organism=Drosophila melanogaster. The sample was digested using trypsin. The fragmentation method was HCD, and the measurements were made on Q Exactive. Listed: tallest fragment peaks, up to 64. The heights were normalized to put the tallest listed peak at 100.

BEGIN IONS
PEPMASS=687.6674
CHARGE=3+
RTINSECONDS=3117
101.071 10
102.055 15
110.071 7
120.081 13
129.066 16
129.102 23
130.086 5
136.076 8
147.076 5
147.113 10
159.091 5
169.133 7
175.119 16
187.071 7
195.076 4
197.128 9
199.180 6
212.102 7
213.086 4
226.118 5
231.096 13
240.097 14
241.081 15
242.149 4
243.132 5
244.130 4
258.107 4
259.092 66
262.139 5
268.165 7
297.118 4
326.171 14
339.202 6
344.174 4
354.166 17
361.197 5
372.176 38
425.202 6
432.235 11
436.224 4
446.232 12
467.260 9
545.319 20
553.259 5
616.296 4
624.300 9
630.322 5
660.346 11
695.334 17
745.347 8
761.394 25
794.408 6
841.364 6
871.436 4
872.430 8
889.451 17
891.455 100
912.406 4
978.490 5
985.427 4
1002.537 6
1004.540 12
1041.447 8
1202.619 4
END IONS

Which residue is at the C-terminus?
Arginine [R].

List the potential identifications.
1) EQGETDKAAEIQTDIAWR, 99%

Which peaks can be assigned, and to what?
immonium Q: 101.071
a1: 102.055
immonium W: 159.091
y1: 175.119
b2-H2O: 240.097
b2-NH3: 241.081
b2: 258.107
b3-H2O: 297.118
y2-NH3: 344.174
y2: 361.197
y3: 432.235
y7-H2O++: 436.224
y4: 545.319
y5: 660.346
y6: 761.394
b8-H2O: 841.364
y7-H2O: 871.436
y7-NH3: 872.430
y7: 889.451
b9-H2O: 912.406
y8: 1002.537
b10-H2O: 1041.447
y10: 1202.619

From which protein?
Surfeit locus protein 6 homolog (Surf6, Q9VDS6), residues 224 to 241.